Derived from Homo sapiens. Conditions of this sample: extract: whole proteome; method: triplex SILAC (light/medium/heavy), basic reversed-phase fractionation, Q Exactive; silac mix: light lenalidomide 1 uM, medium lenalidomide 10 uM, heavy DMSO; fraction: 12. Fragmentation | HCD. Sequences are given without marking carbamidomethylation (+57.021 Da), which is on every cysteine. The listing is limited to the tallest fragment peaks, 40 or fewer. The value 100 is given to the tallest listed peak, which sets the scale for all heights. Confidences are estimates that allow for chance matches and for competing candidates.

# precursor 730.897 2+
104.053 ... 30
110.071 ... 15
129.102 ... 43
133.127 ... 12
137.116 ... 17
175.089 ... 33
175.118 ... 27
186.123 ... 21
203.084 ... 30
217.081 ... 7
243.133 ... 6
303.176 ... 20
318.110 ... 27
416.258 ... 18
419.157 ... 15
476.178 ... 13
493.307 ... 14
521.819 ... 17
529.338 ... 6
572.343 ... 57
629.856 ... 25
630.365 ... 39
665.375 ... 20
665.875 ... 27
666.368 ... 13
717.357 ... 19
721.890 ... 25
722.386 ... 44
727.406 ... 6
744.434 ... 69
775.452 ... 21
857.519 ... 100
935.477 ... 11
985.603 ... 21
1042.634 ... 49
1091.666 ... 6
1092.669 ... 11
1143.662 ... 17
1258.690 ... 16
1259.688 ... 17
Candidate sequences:
1) MADTGKLNTLLQR 0.99
Modified residues: none
Formula: C61H109N19O20S
Calculated monoisotopic mass: 1459.7817 Da
Share of listed intensity explained: 75%
Taxon: Homo sapiens
Neutral mass: 1459.779 Da
Residues the ladder does not order: N8-T9
Identified fragments: 104.05 Imm-M | 175.09 a2 | 175.12 y1 | 186.12 internal-GK | 203.08 b2 | 217.08 internal-DT | 303.18 y2 | 318.11 b3 | 416.26 y3 | 419.16 b4 | 476.18 b5 | 493.31 y8^2 | 521.82 y9^2 | 529.34 y4 | 572.34 y10^2 | 629.86 y11^2 | 665.38 y12^2 | 665.88 y12^2 iso1 | 717.36 b7 | 721.89 precursor-18^2 | 722.39 precursor-17^2 | 727.41 y6-17 | 744.43 y6 | 857.52 y7 | 985.60 y8 | 1042.63 y9